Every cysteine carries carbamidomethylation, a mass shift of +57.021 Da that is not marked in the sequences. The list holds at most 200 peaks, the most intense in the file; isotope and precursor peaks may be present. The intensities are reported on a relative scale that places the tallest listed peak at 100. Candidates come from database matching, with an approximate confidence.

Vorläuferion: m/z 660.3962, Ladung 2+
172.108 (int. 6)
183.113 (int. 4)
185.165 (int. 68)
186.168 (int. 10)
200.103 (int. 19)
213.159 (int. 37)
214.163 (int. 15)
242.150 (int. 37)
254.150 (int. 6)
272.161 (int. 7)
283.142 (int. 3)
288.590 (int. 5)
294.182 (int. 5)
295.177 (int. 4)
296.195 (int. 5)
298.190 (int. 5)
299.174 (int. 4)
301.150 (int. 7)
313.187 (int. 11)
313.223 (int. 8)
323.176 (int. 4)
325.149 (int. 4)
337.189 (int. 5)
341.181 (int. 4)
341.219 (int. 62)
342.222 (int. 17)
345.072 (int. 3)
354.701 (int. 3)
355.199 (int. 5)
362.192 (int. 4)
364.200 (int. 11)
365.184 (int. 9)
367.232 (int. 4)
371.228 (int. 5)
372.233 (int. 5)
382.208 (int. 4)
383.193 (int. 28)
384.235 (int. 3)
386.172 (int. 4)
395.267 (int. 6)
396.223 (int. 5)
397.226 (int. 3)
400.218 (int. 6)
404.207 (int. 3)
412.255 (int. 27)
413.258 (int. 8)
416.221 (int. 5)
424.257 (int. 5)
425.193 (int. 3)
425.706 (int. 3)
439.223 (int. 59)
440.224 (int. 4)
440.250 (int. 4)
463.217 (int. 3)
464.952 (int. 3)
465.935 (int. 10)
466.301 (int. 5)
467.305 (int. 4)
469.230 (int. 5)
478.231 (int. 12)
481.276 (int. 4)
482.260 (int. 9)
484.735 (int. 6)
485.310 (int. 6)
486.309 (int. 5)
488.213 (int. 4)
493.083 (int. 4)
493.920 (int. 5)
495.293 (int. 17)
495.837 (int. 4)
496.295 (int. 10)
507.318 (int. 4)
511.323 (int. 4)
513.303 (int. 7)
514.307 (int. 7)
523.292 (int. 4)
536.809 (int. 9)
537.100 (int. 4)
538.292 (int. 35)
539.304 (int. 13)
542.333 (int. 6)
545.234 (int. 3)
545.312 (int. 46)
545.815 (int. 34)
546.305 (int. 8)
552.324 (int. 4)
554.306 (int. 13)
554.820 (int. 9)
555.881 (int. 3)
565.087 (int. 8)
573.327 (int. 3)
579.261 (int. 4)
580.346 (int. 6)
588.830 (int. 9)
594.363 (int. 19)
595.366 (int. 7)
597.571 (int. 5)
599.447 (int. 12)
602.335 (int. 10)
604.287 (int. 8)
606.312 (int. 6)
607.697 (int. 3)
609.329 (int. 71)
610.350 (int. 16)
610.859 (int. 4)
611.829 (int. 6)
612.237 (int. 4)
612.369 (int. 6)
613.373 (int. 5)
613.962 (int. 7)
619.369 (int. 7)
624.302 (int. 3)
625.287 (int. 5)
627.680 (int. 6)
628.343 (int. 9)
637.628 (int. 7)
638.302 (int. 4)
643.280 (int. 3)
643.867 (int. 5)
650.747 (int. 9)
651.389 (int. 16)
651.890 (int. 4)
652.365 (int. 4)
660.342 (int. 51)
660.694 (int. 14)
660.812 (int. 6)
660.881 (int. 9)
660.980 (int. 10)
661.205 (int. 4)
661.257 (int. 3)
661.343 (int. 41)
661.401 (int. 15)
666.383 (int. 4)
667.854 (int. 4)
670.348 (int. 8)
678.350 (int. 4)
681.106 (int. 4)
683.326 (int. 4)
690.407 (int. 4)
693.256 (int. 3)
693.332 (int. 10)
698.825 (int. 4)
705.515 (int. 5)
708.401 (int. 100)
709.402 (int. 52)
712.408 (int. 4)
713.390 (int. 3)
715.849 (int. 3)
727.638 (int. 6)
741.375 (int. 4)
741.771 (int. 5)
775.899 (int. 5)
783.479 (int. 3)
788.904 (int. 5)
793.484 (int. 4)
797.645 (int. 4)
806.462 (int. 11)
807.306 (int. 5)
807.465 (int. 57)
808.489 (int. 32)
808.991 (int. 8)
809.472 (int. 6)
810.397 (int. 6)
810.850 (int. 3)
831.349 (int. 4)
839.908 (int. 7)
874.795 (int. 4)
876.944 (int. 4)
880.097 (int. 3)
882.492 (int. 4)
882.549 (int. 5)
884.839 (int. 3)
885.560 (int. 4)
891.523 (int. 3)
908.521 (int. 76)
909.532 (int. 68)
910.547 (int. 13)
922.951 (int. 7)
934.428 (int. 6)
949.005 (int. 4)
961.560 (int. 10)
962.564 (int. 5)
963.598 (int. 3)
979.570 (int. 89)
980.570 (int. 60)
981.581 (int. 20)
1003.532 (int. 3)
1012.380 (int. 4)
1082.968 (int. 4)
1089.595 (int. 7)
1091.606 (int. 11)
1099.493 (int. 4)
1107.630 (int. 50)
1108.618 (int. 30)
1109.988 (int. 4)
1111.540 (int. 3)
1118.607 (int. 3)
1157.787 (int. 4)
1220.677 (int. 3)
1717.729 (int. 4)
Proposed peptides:
#1 VLQATVVAVGSGSK(+4) (prob. 60%)
Peak annotations:
185.165 → a2
186.168 → a2 M+1
213.159 → b2
254.150 → ATV-H2O internal
272.161 → ATV internal
283.142 → QAT-H2O internal
301.150 → QAT internal
313.187 → LQA internal
313.223 → a3
341.219 → b3
342.222 → b3 M+1
371.228 → ATVV internal
400.218 → QATV internal
412.255 → b4
413.258 → b4 M+1
485.310 → a5
495.293 → b5-H2O
496.295 → b5-H2O M+1
513.303 → b5
545.312 → y12-H2O++
545.815 → y12-H2O++ M+1
594.363 → b6-H2O
595.366 → b6-H2O M+1
612.369 → b6
613.373 → b6 M+1
651.389 → precursor-H2O++
651.890 → precursor-H2O++ M+1
690.407 → y8-H2O
961.560 → y11-H2O
962.564 → y11-H2O M+1
979.570 → y11
980.570 → y11 M+1
981.581 → y11 M+2
1107.630 → y12

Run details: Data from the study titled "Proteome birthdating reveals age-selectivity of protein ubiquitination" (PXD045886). The sample was prepared from Homo sapiens. The study develops proteome birthdating, which barcodes proteins by their time of synthesis with NeuCode isotopic lysine labels, to measure turnover and the age distribution of ubiquitinated proteins in human cells. These two runs are vehicle (DMSO) treated replicates. Sample conditions: treatment: vehicle (DMSO). Protease for the digest: trypsin. Spectra were recorded on Orbitrap Fusion Lumos using HCD fragmentation.